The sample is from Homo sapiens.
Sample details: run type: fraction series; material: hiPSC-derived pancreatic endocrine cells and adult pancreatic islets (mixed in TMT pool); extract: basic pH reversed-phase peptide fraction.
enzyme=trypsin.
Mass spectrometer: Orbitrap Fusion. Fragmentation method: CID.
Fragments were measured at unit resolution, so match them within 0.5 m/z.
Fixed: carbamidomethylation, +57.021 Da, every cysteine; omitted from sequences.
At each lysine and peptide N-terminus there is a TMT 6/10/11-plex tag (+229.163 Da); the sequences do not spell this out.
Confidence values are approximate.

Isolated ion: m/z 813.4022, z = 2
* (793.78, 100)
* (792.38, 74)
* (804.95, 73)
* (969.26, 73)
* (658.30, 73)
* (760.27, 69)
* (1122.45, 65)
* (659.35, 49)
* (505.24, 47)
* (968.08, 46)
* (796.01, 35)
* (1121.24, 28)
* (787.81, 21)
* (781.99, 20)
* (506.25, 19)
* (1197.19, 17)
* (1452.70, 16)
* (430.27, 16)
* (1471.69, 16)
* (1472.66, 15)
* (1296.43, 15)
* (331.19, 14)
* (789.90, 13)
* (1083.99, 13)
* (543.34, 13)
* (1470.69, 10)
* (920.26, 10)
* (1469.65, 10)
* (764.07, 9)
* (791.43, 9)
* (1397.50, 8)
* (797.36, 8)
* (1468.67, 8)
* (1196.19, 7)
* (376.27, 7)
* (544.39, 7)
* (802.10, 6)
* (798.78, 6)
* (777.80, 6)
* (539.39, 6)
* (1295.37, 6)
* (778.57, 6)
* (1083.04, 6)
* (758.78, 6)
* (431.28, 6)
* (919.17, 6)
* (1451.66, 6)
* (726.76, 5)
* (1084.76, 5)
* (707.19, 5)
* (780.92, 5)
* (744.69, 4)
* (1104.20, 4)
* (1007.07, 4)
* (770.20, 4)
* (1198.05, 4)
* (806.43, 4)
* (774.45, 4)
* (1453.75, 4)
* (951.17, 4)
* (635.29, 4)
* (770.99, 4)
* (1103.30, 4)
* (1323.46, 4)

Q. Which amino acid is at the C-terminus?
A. Arginine, R.

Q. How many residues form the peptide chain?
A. Residues: 12.

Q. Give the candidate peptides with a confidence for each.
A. TVLDFNSDSNER
P(correct): 0.99
Competing matches: -

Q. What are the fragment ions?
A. {"658.30": "b4", "505.24": "y4", "506.25": "y4 iso1", "430.27": "b2", "331.19": "b1", "543.34": "b3", "431.28": "b2 iso1", "1451.66": "b11", "707.19": "y6"}

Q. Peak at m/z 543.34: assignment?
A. m/z 543.34, ion b3, the first 3 residues (TVL), charge 1+.